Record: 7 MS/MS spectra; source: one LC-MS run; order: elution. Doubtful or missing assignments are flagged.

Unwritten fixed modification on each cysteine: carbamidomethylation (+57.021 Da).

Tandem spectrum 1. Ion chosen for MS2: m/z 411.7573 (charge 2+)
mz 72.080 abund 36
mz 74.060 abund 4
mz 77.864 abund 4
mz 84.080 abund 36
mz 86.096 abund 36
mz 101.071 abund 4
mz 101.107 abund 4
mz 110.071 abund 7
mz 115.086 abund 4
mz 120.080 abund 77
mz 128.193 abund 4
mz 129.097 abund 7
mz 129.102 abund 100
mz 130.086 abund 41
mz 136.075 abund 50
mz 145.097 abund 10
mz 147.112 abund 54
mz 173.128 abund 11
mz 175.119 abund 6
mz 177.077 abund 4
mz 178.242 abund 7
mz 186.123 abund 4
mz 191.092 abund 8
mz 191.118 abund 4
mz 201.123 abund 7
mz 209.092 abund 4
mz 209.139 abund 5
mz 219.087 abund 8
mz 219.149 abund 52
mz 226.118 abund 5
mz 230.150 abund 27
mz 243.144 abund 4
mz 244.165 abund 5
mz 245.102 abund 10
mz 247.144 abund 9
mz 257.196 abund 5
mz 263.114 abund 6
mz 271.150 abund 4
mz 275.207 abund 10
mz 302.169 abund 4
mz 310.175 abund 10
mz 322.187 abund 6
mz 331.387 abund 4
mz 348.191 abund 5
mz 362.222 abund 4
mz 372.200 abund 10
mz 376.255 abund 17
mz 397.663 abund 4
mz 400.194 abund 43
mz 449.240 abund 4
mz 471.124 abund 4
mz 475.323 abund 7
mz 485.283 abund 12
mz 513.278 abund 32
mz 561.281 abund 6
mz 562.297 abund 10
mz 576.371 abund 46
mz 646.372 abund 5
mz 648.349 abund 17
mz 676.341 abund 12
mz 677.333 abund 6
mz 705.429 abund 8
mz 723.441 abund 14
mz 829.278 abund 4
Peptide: VFTVTKK
Probability correct: 99%
Ion assignments: 147.112 = y1, 275.207 = y2, 376.255 = y3, 475.323 = y4, 576.371 = y5, 723.441 = y6, 362.222 = y6²⁺, 247.144 = b2, 348.191 = b3, 129.102 = y1-H2O, 130.086 = y1-NH3, 257.196 = y2-H2O, 705.429 = y6-H2O, 219.149 = a2, 302.169 = int TVT, 449.240 = int FTVT, 72.080 = imm V, 74.060 = imm T, 84.080 = imm K-NH3, 101.107 = imm K, 120.080 = imm F

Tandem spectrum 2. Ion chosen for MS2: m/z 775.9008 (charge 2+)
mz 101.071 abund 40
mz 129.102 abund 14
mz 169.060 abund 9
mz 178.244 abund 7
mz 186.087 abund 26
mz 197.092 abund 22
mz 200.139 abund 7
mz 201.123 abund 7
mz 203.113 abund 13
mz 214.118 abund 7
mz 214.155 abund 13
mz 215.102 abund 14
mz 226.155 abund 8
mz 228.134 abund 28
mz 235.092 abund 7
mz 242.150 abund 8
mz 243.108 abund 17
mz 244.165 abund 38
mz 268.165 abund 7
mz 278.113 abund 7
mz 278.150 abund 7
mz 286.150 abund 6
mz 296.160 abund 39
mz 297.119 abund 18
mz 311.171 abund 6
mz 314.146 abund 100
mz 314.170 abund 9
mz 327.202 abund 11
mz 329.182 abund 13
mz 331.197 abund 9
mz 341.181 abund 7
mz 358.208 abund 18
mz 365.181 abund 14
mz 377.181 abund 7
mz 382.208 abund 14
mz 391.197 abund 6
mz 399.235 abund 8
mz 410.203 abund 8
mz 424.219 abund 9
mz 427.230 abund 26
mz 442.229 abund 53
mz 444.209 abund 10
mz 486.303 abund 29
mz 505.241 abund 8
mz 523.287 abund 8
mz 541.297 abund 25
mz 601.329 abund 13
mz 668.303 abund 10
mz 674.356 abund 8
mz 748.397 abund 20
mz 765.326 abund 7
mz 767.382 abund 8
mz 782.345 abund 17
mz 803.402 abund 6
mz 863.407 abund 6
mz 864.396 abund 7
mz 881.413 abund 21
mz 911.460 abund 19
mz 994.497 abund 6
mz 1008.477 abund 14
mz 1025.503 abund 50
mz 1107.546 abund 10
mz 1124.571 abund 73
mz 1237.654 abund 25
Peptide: ANQIVNYFDKNPK
Probability correct: 99%
Ion assignments: 244.165 = y2, 358.208 = y3, 486.303 = y4, 601.329 = y5, 748.397 = y6, 911.460 = y7, 1025.503 = y8, 1124.571 = y9, 1237.654 = y10, 186.087 = b2, 314.146 = b3, 427.230 = b4, 803.402 = b7, 129.102 = y1-H2O, 226.155 = y2-H2O, 341.181 = y3-NH3, 1008.477 = y8-NH3, 1107.546 = y9-NH3, 674.356 = y11-H2O²⁺, 169.060 = b2-NH3, 297.119 = b3-NH3, 410.203 = b4-NH3, 286.150 = a3, 399.235 = a4, 767.382 = precursor-NH3²⁺, 214.118 = int VN, 214.155 = int QI-CO, 242.150 = int QI, 243.108 = int NQ, 278.113 = int NY, 327.202 = int IVN, 377.181 = int VNY, 391.197 = int FDK, 505.241 = int FDKN, 101.071 = imm Q

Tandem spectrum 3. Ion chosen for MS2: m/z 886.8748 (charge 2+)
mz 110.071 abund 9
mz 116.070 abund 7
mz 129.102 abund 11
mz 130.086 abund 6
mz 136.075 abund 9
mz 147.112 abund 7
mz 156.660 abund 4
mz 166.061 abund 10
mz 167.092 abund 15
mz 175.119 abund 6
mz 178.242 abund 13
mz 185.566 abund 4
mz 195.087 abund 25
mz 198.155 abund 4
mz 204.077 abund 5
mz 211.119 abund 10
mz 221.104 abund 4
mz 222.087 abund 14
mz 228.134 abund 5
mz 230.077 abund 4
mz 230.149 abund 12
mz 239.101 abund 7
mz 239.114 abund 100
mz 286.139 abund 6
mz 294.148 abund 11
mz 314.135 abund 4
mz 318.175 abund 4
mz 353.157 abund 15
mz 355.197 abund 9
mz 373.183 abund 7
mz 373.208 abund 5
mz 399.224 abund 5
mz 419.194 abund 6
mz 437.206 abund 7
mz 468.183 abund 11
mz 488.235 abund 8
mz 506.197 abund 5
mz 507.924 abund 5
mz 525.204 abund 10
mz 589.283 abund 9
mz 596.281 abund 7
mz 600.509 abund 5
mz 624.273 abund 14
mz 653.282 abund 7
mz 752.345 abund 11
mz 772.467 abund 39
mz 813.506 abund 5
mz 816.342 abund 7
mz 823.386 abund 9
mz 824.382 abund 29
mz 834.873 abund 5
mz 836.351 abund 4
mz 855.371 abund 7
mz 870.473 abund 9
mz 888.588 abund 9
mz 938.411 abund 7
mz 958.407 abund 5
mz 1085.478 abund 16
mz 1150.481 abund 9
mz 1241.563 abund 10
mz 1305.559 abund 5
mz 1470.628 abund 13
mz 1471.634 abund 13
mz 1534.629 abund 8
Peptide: THNEGVFDAYTDEM[Oxidation]K
Probability correct: 90%
Ion assignments: 147.112 = y1, 294.148 = y2, 1534.629 = y13, 836.351 = y14²⁺, 239.114 = b2, 353.157 = b3, 129.102 = y1-H2O, 130.086 = y1-NH3, 230.149 = y2-CH4SO, 1470.628 = y13-CH4SO, 221.104 = b2-H2O, 211.119 = a2, 286.139 = int EGV, 419.194 = int GVFD, 110.071 = imm H, 136.075 = imm Y, 1471.634 = y13-CH4SO iso1

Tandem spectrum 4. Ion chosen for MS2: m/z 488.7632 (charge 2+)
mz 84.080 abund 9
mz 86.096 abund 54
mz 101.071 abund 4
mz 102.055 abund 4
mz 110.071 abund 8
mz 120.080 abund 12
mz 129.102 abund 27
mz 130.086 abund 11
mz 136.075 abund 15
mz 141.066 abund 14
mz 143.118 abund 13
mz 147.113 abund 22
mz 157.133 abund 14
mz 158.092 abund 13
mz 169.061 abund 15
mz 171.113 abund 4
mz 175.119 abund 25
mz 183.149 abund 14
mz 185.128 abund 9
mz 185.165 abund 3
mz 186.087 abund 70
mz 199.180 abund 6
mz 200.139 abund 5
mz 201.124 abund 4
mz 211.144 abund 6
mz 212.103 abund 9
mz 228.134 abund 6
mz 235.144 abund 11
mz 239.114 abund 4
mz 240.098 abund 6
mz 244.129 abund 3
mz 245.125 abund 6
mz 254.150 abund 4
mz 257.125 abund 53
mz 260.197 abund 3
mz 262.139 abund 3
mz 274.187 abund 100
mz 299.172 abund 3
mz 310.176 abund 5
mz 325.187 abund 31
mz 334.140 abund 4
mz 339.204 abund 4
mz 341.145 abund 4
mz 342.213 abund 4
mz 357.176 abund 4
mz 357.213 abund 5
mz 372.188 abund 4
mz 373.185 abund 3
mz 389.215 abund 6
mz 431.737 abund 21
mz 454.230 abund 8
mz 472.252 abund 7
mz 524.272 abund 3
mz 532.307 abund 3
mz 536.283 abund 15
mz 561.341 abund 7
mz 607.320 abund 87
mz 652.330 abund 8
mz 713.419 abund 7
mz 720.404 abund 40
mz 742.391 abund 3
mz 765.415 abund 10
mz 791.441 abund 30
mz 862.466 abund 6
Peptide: ANAIAFDVR
Probability correct: 99%
Ion assignments: 175.119 = y1, 274.187 = y2, 389.215 = y3, 536.283 = y4, 607.320 = y5, 720.404 = y6, 791.441 = y7, 186.087 = b2, 257.125 = b3, 372.188 = y3-NH3, 169.061 = b2-NH3, 239.114 = b3-H2O, 240.098 = b3-NH3, 158.092 = a2, 157.133 = int AI-CO, 185.128 = int AI, 299.172 = int NAI, 334.140 = int AFD, 86.096 = imm L/I, 120.080 = imm F

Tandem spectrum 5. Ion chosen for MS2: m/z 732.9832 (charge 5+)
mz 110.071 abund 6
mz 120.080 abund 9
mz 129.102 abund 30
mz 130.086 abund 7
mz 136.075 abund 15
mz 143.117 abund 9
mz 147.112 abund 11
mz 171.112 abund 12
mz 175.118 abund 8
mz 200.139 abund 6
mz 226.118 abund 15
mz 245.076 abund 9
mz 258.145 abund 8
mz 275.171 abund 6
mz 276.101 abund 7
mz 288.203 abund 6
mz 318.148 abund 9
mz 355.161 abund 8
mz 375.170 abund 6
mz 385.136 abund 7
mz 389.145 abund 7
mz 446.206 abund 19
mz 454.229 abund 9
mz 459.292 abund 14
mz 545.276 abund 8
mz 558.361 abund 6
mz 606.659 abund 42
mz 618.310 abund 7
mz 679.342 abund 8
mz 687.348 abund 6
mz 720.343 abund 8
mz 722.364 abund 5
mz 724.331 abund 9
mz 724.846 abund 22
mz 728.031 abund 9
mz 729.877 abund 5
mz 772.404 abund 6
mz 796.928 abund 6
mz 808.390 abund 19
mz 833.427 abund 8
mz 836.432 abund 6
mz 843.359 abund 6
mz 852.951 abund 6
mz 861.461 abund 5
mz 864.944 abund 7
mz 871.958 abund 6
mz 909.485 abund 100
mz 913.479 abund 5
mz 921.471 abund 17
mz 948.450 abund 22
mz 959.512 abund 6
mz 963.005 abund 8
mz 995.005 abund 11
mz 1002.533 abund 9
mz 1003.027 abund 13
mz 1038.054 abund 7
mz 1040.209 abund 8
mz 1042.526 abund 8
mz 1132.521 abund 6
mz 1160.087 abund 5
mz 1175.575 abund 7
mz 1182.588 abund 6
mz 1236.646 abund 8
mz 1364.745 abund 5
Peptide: VAM[Oxidation]QVAAM[Oxidation]KPVALDEASVPQEVKEEEYKVAIQK
Probability correct: 99%
Ion assignments: 147.112 = y1, 275.171 = y2, 459.292 = y4, 558.361 = y5, 1236.646 = y10, 1364.745 = y11, 796.928 = y13²⁺, 909.485 = y15²⁺, 606.659 = y15³⁺, 1002.533 = y17²⁺, 1038.054 = y18²⁺, 1160.087 = y20²⁺, 171.112 = b2, 318.148 = b3, 446.206 = b4, 545.276 = b5, 687.348 = b7, 129.102 = y1-H2O, 130.086 = y1-NH3, 258.145 = y2-NH3, 143.117 = a2, 226.118 = int PQ, 245.076 = int DE, 276.101 = int M[Oxidation]Q, 355.161 = int PQE, 375.170 = int M[Oxidation]QV, 454.229 = int VPQE, 136.075 = imm Y, 1003.027 = y17²⁺ iso1

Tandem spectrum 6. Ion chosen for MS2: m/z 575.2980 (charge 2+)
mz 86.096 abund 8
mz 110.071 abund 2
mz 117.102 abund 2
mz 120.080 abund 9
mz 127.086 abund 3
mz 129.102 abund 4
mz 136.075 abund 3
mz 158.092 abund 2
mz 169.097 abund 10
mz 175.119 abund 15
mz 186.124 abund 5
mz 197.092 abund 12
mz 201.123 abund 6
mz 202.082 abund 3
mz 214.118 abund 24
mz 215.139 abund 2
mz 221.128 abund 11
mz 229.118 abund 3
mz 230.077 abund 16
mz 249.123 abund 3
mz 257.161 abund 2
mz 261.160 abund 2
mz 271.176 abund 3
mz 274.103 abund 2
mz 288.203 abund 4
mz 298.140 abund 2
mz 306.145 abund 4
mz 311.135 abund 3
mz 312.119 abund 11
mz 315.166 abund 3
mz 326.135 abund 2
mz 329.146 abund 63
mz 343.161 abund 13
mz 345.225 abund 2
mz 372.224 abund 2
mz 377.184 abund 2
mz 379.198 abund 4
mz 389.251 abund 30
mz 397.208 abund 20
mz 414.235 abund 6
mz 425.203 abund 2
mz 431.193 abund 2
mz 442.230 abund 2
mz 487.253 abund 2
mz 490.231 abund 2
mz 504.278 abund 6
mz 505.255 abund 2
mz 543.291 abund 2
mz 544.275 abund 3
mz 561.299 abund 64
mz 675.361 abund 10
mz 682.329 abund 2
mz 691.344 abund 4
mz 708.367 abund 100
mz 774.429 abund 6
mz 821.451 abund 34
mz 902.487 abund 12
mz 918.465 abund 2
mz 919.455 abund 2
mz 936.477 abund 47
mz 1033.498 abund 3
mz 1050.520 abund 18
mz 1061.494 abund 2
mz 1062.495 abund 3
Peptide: VNDLFGDTLR
Probability correct: 99%
Ion assignments: 175.119 = y1, 288.203 = y2, 389.251 = y3, 504.278 = y4, 561.299 = y5, 708.367 = y6, 821.451 = y7, 936.477 = y8, 1050.520 = y9, 214.118 = b2, 329.146 = b3, 442.230 = b4, 158.092 = y1-NH3, 271.176 = y2-NH3, 372.224 = y3-NH3, 487.253 = y4-NH3, 543.291 = y5-H2O, 544.275 = y5-NH3, 691.344 = y6-NH3, 918.465 = y8-H2O, 919.455 = y8-NH3, 1033.498 = y9-NH3, 197.092 = b2-NH3, 311.135 = b3-H2O, 312.119 = b3-NH3, 425.203 = b4-NH3, 186.124 = a2, 414.235 = a4, 201.123 = int DL-CO, 202.082 = int ND-CO, 215.139 = int TL, 229.118 = int DL, 230.077 = int ND, 261.160 = int LF, 274.103 = int GDT, 343.161 = int NDL, 490.231 = int NDLF, 86.096 = imm L/I, 120.080 = imm F
Probably co-isolated: TFGAVGIGLCR (2+, m/z 575.80): 249.123 = b2, 306.145 = b3, 377.184 = b4, 505.255 = y4, 675.361 = y6, 774.429 = y7, 902.487 = y9

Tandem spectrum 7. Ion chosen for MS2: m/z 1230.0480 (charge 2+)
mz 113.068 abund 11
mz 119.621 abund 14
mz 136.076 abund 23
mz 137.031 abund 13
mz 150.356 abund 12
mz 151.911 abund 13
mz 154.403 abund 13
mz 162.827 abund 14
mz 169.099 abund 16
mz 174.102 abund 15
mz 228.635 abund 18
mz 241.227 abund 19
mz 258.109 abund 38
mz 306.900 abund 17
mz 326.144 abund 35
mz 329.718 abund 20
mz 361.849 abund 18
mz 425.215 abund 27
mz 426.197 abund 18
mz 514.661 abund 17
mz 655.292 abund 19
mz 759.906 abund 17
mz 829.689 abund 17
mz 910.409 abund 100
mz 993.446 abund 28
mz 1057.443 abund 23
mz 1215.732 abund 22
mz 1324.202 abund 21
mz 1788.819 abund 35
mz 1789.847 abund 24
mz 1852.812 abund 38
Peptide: AGEYSVPNNVEEIM[Oxidation]PSAFSNCK
Probability correct: 60%
Ion assignments: 655.292 = y5, 910.409 = y8, 1057.443 = y9, 1852.812 = y16, 258.109 = b3, 993.446 = y9-CH4SO, 1788.819 = y16-CH4SO, 326.144 = int PNN, 425.215 = int VPNN, 136.076 = imm Y

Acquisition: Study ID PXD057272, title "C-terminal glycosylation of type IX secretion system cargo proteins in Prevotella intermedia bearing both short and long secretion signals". The biological material was derived from Prevotella intermedia ATCC 25611 = DSM 20706. Recorded for this sample: strain: ATCC 25611; medium: brain-heart infusion and tryptic soy broth with hemin, vitamin K and cysteine; time: 24 h growth. The proteins were cleaved with trypsin. Mass spectrometer: Orbitrap Fusion Lumos.